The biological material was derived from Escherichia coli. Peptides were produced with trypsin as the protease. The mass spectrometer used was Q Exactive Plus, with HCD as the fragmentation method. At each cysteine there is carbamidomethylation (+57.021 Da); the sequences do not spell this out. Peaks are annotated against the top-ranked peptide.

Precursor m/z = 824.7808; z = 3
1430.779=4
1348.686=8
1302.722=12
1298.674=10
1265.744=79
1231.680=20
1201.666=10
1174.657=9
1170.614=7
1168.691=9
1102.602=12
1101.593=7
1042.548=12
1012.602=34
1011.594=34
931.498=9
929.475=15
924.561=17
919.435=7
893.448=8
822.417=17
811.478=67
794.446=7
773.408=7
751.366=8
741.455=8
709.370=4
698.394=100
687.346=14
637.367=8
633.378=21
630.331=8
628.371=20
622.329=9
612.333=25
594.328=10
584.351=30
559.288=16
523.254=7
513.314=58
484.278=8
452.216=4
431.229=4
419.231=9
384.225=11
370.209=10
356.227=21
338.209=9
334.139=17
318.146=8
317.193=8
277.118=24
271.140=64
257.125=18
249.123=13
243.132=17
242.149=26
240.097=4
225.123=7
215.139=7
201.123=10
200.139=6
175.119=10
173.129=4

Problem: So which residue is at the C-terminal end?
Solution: The residue is arginine (R).

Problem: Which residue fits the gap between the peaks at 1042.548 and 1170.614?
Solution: Spacing 128.066 -> glutamine (Q), residue mass 128.059.

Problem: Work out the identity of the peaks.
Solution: 173.129 internal SL-CO; 175.119 y1; 201.123 internal SL; 215.139 a2; 225.123 b2-H2O; 242.149 internal LQ; 243.132 b2; 257.125 internal QQ; 317.193 y3; 318.146 internal PGY; 338.209 b3-H2O; 370.209 internal LQQ; 431.229 internal PGYI; 484.278 b4; 513.314 y5; 559.288 internal PGYIQ; 584.351 y6; 594.328 b5-H2O; 612.333 b5; 698.394 y7; 794.446 y8-NH3; 811.478 y8; 924.561 y9; 929.475 b8; 1011.594 y10; 1042.548 b9; 1170.614 b10; 1174.657 y11; 1231.680 y12; 1298.674 b12; 1302.722 y13; 1430.779 y14

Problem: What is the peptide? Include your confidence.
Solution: ELLQQPGYIQAGYSLLNAPVAAR (99%)
Likely co-fragmented peptide: GVNLPGVSIALPALAEK, charge 2, m/z 824.99; its peaks: 271.140 b3; 384.225 b4; 637.367 b7; 741.455 y7; 1012.602 y10; 1168.691 y12; 1265.744 y13